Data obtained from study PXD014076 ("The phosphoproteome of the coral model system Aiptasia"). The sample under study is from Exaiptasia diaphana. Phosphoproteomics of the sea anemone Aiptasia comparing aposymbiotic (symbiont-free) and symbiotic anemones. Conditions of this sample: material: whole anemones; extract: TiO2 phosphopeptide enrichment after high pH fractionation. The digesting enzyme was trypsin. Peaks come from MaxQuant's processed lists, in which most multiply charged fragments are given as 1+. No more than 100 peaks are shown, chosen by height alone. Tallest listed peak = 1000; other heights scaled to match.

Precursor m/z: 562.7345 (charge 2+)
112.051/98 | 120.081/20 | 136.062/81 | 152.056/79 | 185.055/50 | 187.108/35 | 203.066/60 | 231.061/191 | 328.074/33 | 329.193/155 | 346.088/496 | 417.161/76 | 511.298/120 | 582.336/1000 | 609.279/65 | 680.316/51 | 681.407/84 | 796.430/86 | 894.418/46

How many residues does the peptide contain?
Residue count: 10.

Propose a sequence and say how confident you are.
1. DDDVAS[Phospho]LPGR [99%]

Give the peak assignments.
* 329.19 = y3
* 609.28 = y5
* 680.32 = y6
* 894.42 = y8
* 231.06 = b2
* 346.09 = b3
* 511.30 = y5-H3PO4
* 582.34 = y6-H3PO4
* 681.41 = y7-H3PO4
* 796.43 = y8-H3PO4
* 328.07 = b3-H2O
* 203.07 = a2

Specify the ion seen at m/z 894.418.
The ion y8 accounts for m/z 894.418: the last 8 residues (DVASLPGR), charge 1+.